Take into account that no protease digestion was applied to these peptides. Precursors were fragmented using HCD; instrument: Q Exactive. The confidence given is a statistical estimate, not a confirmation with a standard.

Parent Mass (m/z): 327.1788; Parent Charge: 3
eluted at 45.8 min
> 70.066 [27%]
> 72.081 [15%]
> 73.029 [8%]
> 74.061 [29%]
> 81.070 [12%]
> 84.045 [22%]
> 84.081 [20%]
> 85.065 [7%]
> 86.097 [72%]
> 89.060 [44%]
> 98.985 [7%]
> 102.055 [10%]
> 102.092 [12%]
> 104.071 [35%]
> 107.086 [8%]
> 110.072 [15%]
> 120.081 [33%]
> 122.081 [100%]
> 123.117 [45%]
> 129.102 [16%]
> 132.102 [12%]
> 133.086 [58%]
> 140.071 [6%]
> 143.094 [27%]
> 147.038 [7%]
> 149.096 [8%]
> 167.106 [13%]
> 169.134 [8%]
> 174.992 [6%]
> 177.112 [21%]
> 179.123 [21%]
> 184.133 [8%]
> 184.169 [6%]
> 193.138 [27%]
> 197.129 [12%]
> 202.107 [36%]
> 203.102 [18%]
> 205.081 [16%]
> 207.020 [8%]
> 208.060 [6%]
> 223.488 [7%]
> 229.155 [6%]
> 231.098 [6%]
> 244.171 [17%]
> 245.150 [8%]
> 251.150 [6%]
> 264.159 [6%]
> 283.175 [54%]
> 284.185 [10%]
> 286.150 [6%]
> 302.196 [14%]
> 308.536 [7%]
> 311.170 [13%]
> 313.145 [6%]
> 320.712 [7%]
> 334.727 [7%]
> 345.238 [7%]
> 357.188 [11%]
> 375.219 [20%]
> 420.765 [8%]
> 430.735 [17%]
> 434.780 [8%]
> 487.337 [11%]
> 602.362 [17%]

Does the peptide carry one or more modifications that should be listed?
Modifications to report: none.

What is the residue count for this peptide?
The peptide is 8 residues long.

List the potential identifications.
TEFDARKL
Confidence: high

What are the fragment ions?
* 74.061 = a1
* 84.045 = immonium E-H2O
* 84.081 = immonium K-NH3
* 86.097 = immonium L/I
* 102.055 = immonium E
* 120.081 = immonium F
* 132.102 = y1
* 203.102 = a2
* 231.098 = b2
* 244.171 = y4^2+
* 375.219 = y6^2+
* 430.735 = y7-H2O^2+
* 487.337 = y4
* 602.362 = y5

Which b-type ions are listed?
b2.